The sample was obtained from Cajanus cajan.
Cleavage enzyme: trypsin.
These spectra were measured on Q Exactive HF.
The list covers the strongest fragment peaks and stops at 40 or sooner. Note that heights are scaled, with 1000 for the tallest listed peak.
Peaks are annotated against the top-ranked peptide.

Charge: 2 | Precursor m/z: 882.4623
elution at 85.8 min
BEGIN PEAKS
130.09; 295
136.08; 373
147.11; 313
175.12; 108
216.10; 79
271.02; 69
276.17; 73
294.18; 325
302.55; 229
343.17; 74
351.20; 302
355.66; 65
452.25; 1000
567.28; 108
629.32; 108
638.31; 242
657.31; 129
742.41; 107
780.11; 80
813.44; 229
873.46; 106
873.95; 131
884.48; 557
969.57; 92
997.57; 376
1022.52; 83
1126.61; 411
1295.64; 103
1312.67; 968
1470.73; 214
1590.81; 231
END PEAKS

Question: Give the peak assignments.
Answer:
147.11	y1
294.18	y2
351.20	y3
452.25	y4
567.28	y5
638.31	y6
1022.52	y10
629.32	b5
742.41	b6
813.44	b7
884.48	b8
997.57	b9
1126.61	b10
1312.67	b12
1470.73	b14
130.09	y1-NH3
276.17	y2-H2O
1295.64	b12-NH3
969.57	a9
873.46	prec-H2O(2+)
873.95	prec-NH3(2+)

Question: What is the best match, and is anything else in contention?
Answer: RLTEEIAALEADTGFK (99%)

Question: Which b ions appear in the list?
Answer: b5, b6, b7, b8, b9, b10, b12 and b14.

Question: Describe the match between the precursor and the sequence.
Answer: The mass error is 0.0 ppm, as the calculated m/z is 882.4623.

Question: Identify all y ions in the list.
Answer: y1, y2, y3, y4, y5, y6 and y10.

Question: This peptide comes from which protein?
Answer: TPM domain-containing protein (KK1_029092, A0A151S318), residues 117 to 132.